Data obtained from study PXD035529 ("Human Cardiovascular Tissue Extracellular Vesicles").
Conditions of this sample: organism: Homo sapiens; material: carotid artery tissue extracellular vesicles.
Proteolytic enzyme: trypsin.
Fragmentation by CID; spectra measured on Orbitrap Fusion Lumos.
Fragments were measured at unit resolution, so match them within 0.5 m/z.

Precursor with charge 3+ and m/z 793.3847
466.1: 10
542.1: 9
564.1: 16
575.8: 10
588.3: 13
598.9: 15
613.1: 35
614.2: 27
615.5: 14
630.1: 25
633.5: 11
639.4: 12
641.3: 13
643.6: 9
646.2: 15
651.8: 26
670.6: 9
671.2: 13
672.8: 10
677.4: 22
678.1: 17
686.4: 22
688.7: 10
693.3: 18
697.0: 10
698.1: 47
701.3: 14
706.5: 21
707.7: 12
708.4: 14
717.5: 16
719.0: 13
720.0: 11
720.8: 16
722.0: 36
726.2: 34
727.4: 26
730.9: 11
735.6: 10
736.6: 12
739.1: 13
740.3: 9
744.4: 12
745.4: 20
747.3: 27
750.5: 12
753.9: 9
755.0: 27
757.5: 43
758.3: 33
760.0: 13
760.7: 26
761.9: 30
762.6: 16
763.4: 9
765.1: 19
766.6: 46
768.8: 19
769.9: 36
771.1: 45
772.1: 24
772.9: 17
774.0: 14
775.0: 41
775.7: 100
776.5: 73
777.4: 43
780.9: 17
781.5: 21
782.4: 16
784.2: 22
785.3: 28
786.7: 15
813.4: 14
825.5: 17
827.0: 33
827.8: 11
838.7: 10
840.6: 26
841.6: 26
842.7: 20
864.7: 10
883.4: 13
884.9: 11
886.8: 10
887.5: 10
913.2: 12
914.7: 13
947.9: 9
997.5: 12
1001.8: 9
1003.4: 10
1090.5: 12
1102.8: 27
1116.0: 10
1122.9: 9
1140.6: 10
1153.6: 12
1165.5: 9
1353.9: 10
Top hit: IPIHNEDITYDELVLM(+15.99)M(+31.99)QR
Confidence: 80%
Alternative assignments: something else [20%]
Fragment matches: 613.1 (y4), 726.2 (y5), 827.0 (b14++), 1102.8 (b18++), 825.5 (y6), 720.8 (b12++), 598.9 (b10++), 466.1 (y3)